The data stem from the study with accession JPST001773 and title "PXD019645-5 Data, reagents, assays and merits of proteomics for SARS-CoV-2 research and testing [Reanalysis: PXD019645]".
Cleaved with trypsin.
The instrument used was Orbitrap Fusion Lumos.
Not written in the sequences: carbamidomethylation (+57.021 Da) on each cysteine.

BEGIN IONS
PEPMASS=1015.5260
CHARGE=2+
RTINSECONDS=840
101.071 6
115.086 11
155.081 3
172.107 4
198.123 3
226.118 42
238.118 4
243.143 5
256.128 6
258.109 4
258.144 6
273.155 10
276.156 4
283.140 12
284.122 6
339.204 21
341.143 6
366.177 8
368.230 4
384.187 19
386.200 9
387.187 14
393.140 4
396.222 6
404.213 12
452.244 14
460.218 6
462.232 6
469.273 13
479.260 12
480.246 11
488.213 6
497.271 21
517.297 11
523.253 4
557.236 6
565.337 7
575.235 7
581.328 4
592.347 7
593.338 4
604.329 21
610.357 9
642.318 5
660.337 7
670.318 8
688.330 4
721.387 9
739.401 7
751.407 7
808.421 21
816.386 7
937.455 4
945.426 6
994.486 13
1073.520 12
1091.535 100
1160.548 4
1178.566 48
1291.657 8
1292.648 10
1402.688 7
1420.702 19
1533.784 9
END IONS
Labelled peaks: 101.071 = Q immonium, 155.081 = GP internal, 198.123 = PQ-CO internal, 226.118 = PQ internal, 238.118 = b3-H2O, 256.128 = b3, 258.109 = QE internal, 258.144 = y2-H2O, 276.156 = y2, 283.140 = GPQ internal, 284.122 = PGE internal, 339.204 = PQL internal, 341.143 = PGEG internal, 366.177 = b4-H2O, 384.187 = b4, 386.200 = y3-H2O, 387.187 = y3-NH3, 396.222 = GPQL internal, 404.213 = y3, 479.260 = b5-H2O, 480.246 = b5-NH3, 488.213 = PGEGF internal, 497.271 = b5, 517.297 = y4, 581.328 = PQLLE internal, 592.347 = b6-H2O, 593.338 = b6-NH3, 604.329 = y5, 610.357 = b6, 721.387 = b7-H2O, 739.401 = b7, 751.407 = y6, 808.421 = y7, 937.455 = y8, 994.486 = y9, 1073.520 = y10-H2O, 1091.535 = y10, 1160.548 = y11-H2O, 1178.566 = y11, 1291.657 = y12, 1402.688 = y13-H2O, 1420.702 = y13, 1533.784 = y14
Top hit: TGPQLLELSPGEGFSIQEK
Confidence in the match: confident
Alternative assignments: none
Monoisotopic mass: 2029.0368 Da
Precursor error: +0.3 ppm
Bonds covered: 15 of 18
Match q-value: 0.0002
Order not fixed by the main ion series: T1-P3, E18-K19